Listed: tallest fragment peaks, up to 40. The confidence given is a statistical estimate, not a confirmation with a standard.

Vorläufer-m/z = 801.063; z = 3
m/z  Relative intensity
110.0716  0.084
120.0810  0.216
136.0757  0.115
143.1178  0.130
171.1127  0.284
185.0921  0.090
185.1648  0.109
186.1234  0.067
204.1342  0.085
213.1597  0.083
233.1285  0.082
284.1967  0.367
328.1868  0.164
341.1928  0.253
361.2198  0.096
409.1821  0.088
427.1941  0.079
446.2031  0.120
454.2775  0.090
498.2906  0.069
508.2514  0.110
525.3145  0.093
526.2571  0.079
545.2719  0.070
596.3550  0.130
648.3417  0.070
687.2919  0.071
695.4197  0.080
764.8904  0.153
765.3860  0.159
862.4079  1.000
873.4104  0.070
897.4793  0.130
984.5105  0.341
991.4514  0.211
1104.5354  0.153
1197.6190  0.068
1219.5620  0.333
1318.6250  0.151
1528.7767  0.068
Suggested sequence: GGPGSAVSPYPSFNVSSDVAALHK[Carbamidomethyl]
How sure: low, 45%
Runners-up: GGPGSAVSPYPSFNVSSDVAALH[Carbamidomethyl]K (very low, 25%)
The doubt is over which residue is modified.
Measured neutral mass: 2400.167 Da
Annotated peaks (top candidate):
204.1342: y1 +K[Carbamidomethyl]
341.1928: y2 +H
454.2775: y3 +L
525.3145: y4 +A
596.3550: y5 +A
695.4197: y6 +V
897.4793: y8 +SD
984.5105: y9 +S
1197.6190: y11 +NV
1528.7767: y14 +PSF
764.8904: y14^2+
427.1941: b6
526.2571: b7 +V
873.4104: b10 +SPY
186.1234: y1-H2O
409.1821: b6-H2O
508.2514: b7-H2O
446.2031: internal PSFN
545.2719: internal PSFNV
110.0716: H immonium
120.0810: F immonium
136.0757: Y immonium
765.3860: y14^2+ isotope

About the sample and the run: The study covers Homo sapiens and Mus musculus. The sample: strain: 4T1 (breast cancer cell line); material: exosomes from cell culture supernatant; extract: sequential ultracentrifugation, tryptic digest. For digestion, trypsin was used. Ion dissociation was performed by HCD.